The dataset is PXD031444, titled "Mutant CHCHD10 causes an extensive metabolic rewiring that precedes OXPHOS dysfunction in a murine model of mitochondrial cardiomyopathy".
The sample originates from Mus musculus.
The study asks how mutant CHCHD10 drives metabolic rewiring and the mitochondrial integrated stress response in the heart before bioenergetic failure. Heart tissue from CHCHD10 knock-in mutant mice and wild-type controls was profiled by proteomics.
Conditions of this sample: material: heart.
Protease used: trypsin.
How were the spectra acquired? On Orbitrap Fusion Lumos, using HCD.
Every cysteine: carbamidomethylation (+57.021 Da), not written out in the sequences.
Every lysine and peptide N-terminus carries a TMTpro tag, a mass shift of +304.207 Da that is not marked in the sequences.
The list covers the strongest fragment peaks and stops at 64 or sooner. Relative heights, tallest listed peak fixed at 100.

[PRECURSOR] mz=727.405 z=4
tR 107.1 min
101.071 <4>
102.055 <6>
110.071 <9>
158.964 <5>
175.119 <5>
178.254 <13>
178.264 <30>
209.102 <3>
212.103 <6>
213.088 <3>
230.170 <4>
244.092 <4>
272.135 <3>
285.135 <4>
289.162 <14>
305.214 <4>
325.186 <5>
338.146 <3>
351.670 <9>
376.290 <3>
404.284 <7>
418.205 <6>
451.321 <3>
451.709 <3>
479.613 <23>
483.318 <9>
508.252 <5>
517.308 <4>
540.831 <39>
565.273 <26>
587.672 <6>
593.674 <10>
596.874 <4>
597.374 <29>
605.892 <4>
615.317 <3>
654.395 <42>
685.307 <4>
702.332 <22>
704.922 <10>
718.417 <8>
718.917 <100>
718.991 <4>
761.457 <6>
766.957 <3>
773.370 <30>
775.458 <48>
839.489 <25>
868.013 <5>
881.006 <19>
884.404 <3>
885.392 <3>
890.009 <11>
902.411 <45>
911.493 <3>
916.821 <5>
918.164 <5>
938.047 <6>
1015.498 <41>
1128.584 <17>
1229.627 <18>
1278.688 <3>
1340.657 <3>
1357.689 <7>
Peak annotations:
101.071 imm. Q
102.055 imm. E
110.071 imm. H
175.119 y1
209.102 internal AH
244.092 internal NE
272.135 y2-NH3
285.135 internal HF
289.162 y2
305.214 intact tag
338.146 internal EAH
351.670 y5^2
376.290 a1
404.284 b1
418.205 y3
451.709 y7^2
483.318 b3^2
508.252 y8^2
540.831 b4^2
565.273 y4
597.374 b5^2
615.317 y10^2
654.395 b6^2
685.307 y5-NH3
702.332 y5
718.917 b7^2
773.370 y6
775.458 b8^2
839.489 b9^2
881.006 b10-H2O^2
884.404 y7-H2O
885.392 y7-NH3
890.009 b10^2
902.411 y7
911.493 b18^3
938.047 b11-NH3^2
1015.498 y8
1128.584 y9
1229.627 y10
1340.657 y11-NH3
1357.689 y11
Peptide call: VEKDLNELQTLIEAHFENR [confident, 99%]
Calculated monoisotopic mass: 2905.5795 Da | Backbone bonds with an ion: 17 of 18 | Protein: Troponin T, cardiac muscle (Tnnt2, P50752) | Location: 108-126 | Protein's organism: Mus musculus | Stretches of unproven order: E2-K3